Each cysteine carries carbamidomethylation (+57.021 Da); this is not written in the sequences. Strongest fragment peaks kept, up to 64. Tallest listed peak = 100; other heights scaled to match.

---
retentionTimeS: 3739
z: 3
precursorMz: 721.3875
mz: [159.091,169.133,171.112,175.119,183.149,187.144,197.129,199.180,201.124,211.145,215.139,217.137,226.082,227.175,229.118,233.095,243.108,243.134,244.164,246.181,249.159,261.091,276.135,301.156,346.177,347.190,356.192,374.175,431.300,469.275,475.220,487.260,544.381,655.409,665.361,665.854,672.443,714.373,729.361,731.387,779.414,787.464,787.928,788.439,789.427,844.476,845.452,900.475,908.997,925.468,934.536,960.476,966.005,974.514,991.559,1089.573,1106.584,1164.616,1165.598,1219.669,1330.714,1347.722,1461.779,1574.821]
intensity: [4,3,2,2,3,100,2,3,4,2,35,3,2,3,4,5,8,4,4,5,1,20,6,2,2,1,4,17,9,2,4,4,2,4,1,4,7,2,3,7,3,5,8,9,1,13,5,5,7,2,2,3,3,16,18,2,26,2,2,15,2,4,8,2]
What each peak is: 171.112: internal LG, 187.144: a2, 197.129: b2-H2O, 199.180: internal LL-CO, 201.124: internal LD-CO, 215.139: b2, 227.175: internal LL, 229.118: internal LD, 233.095: internal ME-CO, 243.108: internal NQ, 243.134: internal EL, 246.181: y2, 261.091: internal ME, 346.177: b3, 356.192: internal LNQ, 374.175: internal LME, 431.300: y4, 469.275: internal LLNQ, 475.220: b4, 487.260: internal LMEL, 544.381: y5, 655.409: y6-NH3, 665.361: y12-H2O(2+), 665.854: y12-NH3(2+), 672.443: y6, 731.387: y13(2+), 779.414: y14-NH3(2+), 787.464: y7, 787.928: y14(2+), 844.476: y15(2+), 900.475: y16-NH3(2+), 908.997: y16(2+), 925.468: b8-H2O, 934.536: y8, 966.005: y17-NH3(2+), 974.514: y17(2+), 991.559: y9, 1089.573: y10-NH3, 1106.584: y10, 1219.669: y11, 1330.714: y12-NH3, 1347.722: y12, 1461.779: y13
Suggested sequence: TLMELLNQLDGFDQLGKVK (confidence 99%)
PTMs: none
Theoretical neutral mass: 2161.1453 Da
Explained intensity: 87%

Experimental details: Digested with trypsin. The spectra were recorded on Q Exactive HF.